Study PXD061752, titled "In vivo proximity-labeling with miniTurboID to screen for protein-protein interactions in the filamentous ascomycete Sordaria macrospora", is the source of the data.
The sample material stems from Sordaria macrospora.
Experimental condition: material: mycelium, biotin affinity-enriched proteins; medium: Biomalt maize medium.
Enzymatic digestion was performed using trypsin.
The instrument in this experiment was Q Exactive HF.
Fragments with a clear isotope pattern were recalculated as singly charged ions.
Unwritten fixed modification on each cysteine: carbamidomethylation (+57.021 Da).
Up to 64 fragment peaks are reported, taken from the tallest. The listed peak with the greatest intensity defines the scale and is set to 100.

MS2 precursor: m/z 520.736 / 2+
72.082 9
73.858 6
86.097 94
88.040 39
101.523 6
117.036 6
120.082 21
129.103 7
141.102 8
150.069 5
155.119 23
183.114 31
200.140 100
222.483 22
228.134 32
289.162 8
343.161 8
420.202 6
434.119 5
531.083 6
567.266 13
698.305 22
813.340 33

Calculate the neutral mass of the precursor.
Neutral mass = 2 × (m/z − 1.00728) = 1039.457 Da.

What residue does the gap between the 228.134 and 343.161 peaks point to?
For a gap of 115.027, the match is aspartate (D), with residue mass 115.027.

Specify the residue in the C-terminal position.
Arginine, R.

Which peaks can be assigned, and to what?
289.162: y3 +GGR, 420.202: y4 +M, 567.266: y5 +F, 698.305: y6 +M, 813.340: y7 +D, 228.134: b2 +NL, 343.161: b3 +D, 200.140: a2, 86.097: imm(L/I), 88.040: imm(D), 120.082: imm(F)

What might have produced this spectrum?
NLDMFMGGR - 99%

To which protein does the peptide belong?
Major facilitator superfamily (MFS) profile domain-containing protein (SMACR_08038, A0A8S8ZRH2), residues 131 to 139.